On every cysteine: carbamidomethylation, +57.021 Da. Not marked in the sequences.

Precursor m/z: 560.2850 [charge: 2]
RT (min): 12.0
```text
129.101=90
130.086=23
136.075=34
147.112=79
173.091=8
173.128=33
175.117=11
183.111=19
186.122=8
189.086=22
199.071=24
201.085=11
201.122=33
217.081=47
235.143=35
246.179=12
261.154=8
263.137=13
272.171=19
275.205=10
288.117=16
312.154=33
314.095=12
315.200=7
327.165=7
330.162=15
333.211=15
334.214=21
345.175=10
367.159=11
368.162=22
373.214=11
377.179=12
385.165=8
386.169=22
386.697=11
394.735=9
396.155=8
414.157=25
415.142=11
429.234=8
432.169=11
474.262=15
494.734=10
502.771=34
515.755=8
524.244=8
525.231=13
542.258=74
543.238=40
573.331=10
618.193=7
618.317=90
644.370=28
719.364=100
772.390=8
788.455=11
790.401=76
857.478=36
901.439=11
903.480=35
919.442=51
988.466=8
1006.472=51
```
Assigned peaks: 175.117 = y(1) +R, 272.171 = y(2) +P, 373.214 = y(3) +T, 474.262 = y(4) +T, 618.317 = y(6) +GS, 719.364 = y(7) +T, 790.401 = y(8) +A, 919.442 = y(9) +E, 1006.472 = y(10) +S, 201.122 = b(2) +LS, 330.162 = b(3) +E, 772.390 = y(8)-H2O, 386.697 = y(8)-H2O^2, 901.439 = y(9)-H2O, 988.466 = y(10)-H2O, 494.734 = y(10)-H2O^2, 183.111 = b(2)-H2O, 312.154 = b(3)-H2O, 173.128 = a(2), 288.117 = int. SEA
Rank 1: LSEATGSTTPR (prob. 99%)
Modified residues: none
Monoisotopic mass: 1118.5568 Da
Precursor error: -1.2 ppm
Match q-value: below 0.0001
Precursor neutral mass: 1118.555 Da

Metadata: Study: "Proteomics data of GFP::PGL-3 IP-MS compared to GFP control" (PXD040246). The biological material was derived from Caenorhabditis elegans. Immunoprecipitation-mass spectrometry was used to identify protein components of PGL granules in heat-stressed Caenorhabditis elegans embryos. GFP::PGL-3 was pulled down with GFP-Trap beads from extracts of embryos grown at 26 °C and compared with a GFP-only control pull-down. Enzyme used for proteolysis: trypsin. Spectra were recorded on Orbitrap Exploris 480 using HCD fragmentation.